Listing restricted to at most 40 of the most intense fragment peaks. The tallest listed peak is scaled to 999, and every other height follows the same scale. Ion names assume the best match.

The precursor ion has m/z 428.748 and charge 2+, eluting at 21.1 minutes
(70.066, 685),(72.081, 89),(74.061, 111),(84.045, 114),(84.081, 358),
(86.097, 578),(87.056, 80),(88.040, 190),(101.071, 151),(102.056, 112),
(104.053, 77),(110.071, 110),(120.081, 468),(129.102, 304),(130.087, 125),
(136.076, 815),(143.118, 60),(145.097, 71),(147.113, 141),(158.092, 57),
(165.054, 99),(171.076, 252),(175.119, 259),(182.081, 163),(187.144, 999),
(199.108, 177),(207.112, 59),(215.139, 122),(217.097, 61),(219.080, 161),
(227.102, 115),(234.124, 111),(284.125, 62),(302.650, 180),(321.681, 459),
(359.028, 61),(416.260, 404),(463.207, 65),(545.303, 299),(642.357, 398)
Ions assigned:
70.066	P immonium
74.061	a1
84.045	E-H2O immonium
86.097	L/I immonium
102.056	E immonium
158.092	y1-NH3
175.119	y1
187.144	a2
199.108	internal-PE-CO
215.139	b2
227.102	internal-PE
284.125	internal-PEG
321.681	y6^2
416.260	y4
545.303	y5
642.357	y6
Matches:
#1 TIPEGLAR (0.99)
Mods: none
Theoretical neutral mass: 855.4814 Da
Intensity explained: 54%
Bond coverage: 4 of 7
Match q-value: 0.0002
Species: Echinococcus multilocularis
Order not shown by the fragments: T1-I2, G5-A7

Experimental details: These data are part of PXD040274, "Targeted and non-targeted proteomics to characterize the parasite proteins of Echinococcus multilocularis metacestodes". Sample origin: Echinococcus multilocularis. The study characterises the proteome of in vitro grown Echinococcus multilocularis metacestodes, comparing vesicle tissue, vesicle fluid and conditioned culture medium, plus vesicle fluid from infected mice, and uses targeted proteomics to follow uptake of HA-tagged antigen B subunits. Sample conditions: material: metacestode vesicle tissue; method: nanoLC C18, Q Exactive, data-dependent label-free. Proteolysis was carried out with trypsin. The fragmentation method was HCD.